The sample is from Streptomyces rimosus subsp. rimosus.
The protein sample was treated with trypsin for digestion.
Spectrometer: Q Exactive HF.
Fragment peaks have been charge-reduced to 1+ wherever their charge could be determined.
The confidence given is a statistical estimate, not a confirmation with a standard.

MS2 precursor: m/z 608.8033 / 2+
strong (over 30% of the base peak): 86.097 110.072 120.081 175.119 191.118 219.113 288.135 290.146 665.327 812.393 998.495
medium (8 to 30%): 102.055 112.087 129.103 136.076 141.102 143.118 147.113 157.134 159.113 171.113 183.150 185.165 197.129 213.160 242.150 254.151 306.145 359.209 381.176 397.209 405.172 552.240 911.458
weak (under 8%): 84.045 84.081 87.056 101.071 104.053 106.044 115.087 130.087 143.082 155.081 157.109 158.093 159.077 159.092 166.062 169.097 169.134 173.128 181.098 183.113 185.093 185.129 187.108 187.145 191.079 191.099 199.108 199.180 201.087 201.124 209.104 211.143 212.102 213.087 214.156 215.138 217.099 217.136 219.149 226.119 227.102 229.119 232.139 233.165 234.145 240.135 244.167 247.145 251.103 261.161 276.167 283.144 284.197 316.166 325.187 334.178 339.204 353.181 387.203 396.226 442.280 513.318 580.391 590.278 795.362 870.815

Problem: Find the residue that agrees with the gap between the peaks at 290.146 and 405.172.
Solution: The observed gap, 115.026, agrees with the residue mass of aspartate (D), 115.027.

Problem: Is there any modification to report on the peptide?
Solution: Nope.

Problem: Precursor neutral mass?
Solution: First m/z − 1.00728, then × 2: 1215.592 Da.

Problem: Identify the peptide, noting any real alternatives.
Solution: AFSVFLFDDR, probability 0.99

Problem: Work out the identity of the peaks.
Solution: 120.081 (immonium F); 86.097 (immonium L/I); 812.393 (y6); 191.118 (a2); 175.119 (y1); 998.495 (y8); 290.146 (y2); 288.135 (b3-H2O); 219.113 (b2); 665.327 (y5); 552.240 (y4); 159.113 (int. SV-CO); 911.458 (y7); 306.145 (b3); 112.087 (immonium R-NH3); 405.172 (y3); 233.165 (int. FL-CO); 261.161 (int. FL); 187.108 (int. SV); 387.203 (b4-H2O); 169.097 (int. SV-H2O); 334.178 (int. FSV); 316.166 (int. FSV-H2O); 158.093 (y1-NH3); 795.362 (y6-NH3); 247.145 (int. VF); 157.109 (y1-H2O); 219.149 (int. VF-CO)

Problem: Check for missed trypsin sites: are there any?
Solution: No, none.

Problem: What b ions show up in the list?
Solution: b2 and b3.

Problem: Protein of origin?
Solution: Isopentenyl-diphosphate Delta-isomerase (idi, A0ABY3YUG7), residues 56 to 65.

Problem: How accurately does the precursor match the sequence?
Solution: The calculated m/z comes out at 608.8035, for an error of -0.3 ppm.